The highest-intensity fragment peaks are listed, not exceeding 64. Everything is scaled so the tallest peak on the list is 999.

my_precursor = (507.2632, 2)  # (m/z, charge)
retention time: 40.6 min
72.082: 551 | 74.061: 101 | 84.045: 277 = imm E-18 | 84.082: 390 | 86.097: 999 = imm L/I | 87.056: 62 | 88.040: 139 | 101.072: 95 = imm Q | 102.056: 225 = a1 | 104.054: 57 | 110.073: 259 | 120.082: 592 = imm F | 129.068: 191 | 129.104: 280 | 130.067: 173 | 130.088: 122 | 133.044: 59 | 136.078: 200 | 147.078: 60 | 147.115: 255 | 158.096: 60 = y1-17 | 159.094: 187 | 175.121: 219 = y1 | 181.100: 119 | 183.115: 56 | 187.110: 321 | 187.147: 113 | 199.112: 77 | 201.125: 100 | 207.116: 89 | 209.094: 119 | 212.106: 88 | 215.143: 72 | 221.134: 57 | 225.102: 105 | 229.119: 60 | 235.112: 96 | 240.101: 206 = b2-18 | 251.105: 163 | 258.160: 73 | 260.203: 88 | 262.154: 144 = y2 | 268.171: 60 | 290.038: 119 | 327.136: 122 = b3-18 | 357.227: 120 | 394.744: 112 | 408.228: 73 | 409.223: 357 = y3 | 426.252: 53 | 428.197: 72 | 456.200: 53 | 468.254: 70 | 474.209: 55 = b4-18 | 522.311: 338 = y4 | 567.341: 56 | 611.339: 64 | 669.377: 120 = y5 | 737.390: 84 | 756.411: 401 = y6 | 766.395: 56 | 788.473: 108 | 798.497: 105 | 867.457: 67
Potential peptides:
#1 EQSFLFSR (99%)
PTMs: none | Chemical formula: C46H68N12O14 | Explained intensity: 41% | Cleavages seen: 6 of 7 | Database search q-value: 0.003 | Protein match: Mitotic spindle assembly checkpoint protein MAD1 (MAD1L1, Q9Y6D9) | Organism: Homo sapiens | Precursor neutral mass: 1012.512 Da | Cleavage: one end was not made by the enzyme

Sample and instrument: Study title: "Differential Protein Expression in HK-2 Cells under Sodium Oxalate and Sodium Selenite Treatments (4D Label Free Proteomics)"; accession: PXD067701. The analysed material came from Homo sapiens. Conditions of this sample: strain: HK-2; material: cells; treatment: sodium oxalate. Proteins were cut into peptides with trypsin. Run on Q Exactive, fragmented with HCD.